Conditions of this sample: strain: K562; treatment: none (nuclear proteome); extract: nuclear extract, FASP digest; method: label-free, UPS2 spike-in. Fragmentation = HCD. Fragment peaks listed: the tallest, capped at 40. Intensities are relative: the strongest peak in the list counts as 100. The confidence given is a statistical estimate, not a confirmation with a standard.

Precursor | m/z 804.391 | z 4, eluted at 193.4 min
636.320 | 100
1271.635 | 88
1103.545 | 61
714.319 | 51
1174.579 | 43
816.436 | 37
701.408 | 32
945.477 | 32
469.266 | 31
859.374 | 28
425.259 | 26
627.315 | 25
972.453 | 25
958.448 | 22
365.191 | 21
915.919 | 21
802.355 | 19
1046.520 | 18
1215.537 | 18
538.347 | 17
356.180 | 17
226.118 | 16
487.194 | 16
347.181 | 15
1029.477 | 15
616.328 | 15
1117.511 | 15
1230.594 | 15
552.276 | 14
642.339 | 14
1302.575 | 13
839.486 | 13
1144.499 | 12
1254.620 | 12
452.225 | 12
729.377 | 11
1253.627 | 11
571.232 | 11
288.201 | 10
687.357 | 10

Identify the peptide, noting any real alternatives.
NLHSFDPFADASKGDDLLPAGTEDYIHIR, probability 99%

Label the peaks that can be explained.
226.118 [int(PAG)]; 288.201 [y2]; 347.181 [b3-H2O]; 365.191 [b3]; 425.259 [y3]; 452.225 [b4]; 487.194 [int(HSFD)]; 538.347 [y4]; 552.276 [y9(2+)]; 571.232 [int(PAGTED)]; 627.315 [y11-H2O(2+)]; 636.320 [y11(2+)]; 701.408 [y5]; 714.319 [b6]; 816.436 [y6]; 859.374 [b16(2+)]; 915.919 [b17(2+)]; 945.477 [y7]; 958.448 [b8]; 972.453 [b18(2+)]; 1029.477 [b9]; 1046.520 [y8]; 1103.545 [y9]; 1144.499 [b10]; 1174.579 [y10]; 1215.537 [b11]; 1253.627 [y11-H2O]; 1254.620 [y11-NH3]; 1271.635 [y11]; 1302.575 [b12]

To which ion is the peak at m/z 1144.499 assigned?
The peak at m/z 1144.499 is b10: the first 10 residues (NLHSFDPFAD), charge 1+.

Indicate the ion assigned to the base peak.
The peak at m/z 636.320 belongs to y11(2+), i.e. the last 11 residues (PAGTEDYIHIR), charge 2+.

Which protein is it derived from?
Eukaryotic translation initiation factor 1 (EIF1, P41567), residues 6 to 34.

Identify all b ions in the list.
b3, b4, b6, b8, b9, b10, b11, b12, b16, b17 and b18.